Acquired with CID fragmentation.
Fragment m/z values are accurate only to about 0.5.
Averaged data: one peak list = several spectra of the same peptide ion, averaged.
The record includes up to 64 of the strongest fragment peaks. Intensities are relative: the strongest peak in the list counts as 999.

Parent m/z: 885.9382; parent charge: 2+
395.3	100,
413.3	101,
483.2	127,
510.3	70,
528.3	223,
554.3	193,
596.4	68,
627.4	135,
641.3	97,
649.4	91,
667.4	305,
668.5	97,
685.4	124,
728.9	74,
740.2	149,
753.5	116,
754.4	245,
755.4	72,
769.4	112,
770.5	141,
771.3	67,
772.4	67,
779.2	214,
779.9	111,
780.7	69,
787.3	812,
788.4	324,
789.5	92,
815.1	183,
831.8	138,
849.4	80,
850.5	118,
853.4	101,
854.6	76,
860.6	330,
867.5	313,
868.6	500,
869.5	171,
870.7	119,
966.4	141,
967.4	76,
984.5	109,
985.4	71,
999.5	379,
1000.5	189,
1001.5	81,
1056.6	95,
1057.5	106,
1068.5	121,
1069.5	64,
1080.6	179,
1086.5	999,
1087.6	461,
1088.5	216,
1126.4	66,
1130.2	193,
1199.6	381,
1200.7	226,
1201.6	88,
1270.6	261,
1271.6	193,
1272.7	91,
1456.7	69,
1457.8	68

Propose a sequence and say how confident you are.
AAATGEALSLVC(cam)VDEHK 99%

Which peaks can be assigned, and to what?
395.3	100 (unknown),
413.3	101 (y3),
483.2	127 (b6-H2O),
510.3	70 (y4-H2O),
528.3	223 (y4),
554.3	193 (b7-H2O),
596.4	68 (unknown),
627.4	135 (y5),
641.3	97 (unknown),
649.4	91 (unknown),
667.4	305 (b8-H2O),
668.5	97 (b8-H2O iso1),
685.4	124 (b8),
728.9	74 (y13(2+)),
740.2	149 (unknown),
753.5	116 (unknown),
754.4	245 (b9-H2O),
755.4	72 (b9-H2O iso1),
769.4	112 (y6-H2O),
770.5	141 (unknown),
771.3	67 (unknown),
772.4	67 (b9),
779.2	214 (unknown),
779.9	111 (unknown),
780.7	69 (unknown),
787.3	812 (y6),
788.4	324 (y6 iso1),
789.5	92 (unknown),
815.1	183 (y15(2+)),
831.8	138 (unknown),
849.4	80 (unknown),
850.5	118 (y16(2+)),
853.4	101 (unknown),
854.6	76 (unknown),
860.6	330 (unknown),
867.5	313 (b10-H2O),
868.6	500 (unknown),
869.5	171 (unknown),
870.7	119 (unknown),
966.4	141 (unknown),
967.4	76 (unknown),
984.5	109 (b11),
985.4	71 (b11 iso1),
999.5	379 (y8),
1000.5	189 (y8 iso1),
1001.5	81 (unknown),
1056.6	95 (unknown),
1057.5	106 (unknown),
1068.5	121 (y9-H2O),
1069.5	64 (unknown),
1080.6	179 (unknown),
1086.5	999 (y9),
1087.6	461 (y9 iso1),
1088.5	216 (unknown),
1126.4	66 (b12-H2O),
1130.2	193 (unknown),
1199.6	381 (y10),
1200.7	226 (y10 iso1),
1201.6	88 (unknown),
1270.6	261 (y11),
1271.6	193 (y11 iso1),
1272.7	91 (unknown),
1456.7	69 (y13),
1457.8	68 (y13 iso1)